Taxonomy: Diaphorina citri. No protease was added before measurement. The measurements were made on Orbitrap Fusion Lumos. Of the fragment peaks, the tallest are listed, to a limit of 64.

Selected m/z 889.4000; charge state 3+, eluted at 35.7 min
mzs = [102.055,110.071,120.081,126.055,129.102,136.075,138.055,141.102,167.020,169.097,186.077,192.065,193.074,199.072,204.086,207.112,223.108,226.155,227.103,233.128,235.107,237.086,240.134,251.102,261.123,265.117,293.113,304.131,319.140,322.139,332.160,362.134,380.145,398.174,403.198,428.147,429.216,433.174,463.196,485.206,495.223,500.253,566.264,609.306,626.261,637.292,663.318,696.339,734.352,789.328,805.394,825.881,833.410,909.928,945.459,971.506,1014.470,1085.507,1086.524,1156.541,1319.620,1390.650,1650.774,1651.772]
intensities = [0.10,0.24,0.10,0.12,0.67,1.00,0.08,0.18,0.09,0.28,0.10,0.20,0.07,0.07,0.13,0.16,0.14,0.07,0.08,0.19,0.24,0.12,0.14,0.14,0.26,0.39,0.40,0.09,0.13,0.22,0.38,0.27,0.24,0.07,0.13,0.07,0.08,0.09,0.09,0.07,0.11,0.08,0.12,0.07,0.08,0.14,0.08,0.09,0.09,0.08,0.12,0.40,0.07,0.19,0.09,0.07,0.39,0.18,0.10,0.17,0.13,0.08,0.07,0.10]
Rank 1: YESYAYAPAPYAYAAPKYYGSHY - high, 99%
Elemental formula: C130H164N26O36
Calculated monoisotopic mass: 2665.1802 Da
Explained intensity: 76%
Cleavages seen: 14 of 22
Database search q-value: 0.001
What each peak is: 102.055 imm E | 110.071 imm H | 136.075 imm Y | 141.102 internal-AP-CO | 169.097 internal-AP | 207.112 internal-YA-CO | 223.108 internal-SY-CO | 226.155 internal-PK | 233.128 internal-PY-CO | 235.107 internal-YA | 240.134 internal-APA | 251.102 internal-SY | 261.123 internal-PY | 265.117 a2 | 293.113 b2 | 304.131 internal-SYA-H2O | 319.140 y2 | 322.139 internal-SYA | 332.160 internal-YAP | 362.134 b3-H2O | 380.145 b3 | 398.174 internal-YAY | 403.198 internal-AYAP | 429.216 internal-PAPY | 463.196 y4 | 485.206 internal-SYAY | 495.223 internal-PYAY | 500.253 internal-PAPYA | 566.264 internal-PYAYA | 609.306 internal-PKYYG | 626.261 y5 | 663.318 internal-PAPYAY | 696.339 internal-PKYYGS | 789.328 y6 | 825.881 y14++ | 909.928 y16++ | 945.459 y17++ | 1014.470 y8 | 1085.507 y9 | 1156.541 y10 | 1319.620 y11 | 1390.650 y12 | 1650.774 y14 | 1651.772 y14 isotope